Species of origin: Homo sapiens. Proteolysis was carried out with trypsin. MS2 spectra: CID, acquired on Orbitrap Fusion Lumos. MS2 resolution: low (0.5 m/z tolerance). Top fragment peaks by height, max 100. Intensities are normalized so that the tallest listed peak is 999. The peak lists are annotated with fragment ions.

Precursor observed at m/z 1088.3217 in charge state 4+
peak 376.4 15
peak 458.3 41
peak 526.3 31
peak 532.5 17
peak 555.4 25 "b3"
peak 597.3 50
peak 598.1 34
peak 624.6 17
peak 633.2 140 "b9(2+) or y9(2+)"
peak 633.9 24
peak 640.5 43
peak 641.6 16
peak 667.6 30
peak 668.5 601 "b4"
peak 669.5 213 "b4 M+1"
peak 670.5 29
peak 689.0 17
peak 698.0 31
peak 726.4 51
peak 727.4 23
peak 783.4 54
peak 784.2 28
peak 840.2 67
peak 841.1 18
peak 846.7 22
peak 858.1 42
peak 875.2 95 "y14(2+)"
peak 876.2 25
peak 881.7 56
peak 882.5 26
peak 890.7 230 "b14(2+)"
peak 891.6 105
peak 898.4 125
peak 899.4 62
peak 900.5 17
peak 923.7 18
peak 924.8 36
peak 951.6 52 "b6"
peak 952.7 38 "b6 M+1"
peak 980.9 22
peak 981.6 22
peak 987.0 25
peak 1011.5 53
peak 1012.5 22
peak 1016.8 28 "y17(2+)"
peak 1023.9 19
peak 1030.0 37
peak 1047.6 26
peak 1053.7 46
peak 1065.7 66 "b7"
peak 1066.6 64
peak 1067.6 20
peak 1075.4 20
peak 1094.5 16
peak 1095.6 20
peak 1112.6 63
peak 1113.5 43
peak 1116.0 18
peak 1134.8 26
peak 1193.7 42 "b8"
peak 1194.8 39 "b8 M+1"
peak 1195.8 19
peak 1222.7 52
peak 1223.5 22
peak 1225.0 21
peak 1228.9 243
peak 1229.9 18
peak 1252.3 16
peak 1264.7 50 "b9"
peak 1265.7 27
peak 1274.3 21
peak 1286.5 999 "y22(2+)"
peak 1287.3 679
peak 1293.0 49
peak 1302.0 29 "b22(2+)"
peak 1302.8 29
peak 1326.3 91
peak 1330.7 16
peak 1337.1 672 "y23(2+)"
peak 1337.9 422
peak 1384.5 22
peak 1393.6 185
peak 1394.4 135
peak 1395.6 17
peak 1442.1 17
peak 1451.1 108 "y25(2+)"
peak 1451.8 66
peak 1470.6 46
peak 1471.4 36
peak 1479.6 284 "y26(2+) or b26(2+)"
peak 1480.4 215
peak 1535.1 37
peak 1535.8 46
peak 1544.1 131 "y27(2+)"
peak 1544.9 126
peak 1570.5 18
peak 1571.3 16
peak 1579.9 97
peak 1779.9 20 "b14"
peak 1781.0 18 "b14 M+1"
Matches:
  (+229.16)-VEPIPWNQAEGDLTPDEVVALVGQGLQEGERDFGVK(+229.16) (99%)
Modified residues: a TMT 6/10/11-plex tag on the N-terminus and a TMT 6/10/11-plex tag on K36
Theoretical neutral mass: 4349.2585 Da
Cleavages seen: 11 of 35
Protein's organism: Homo sapiens
Order not shown by the fragments: V1-P3, P5-W6, E10-G11, D12-L13, P15-V19, A20-V22, G23-K36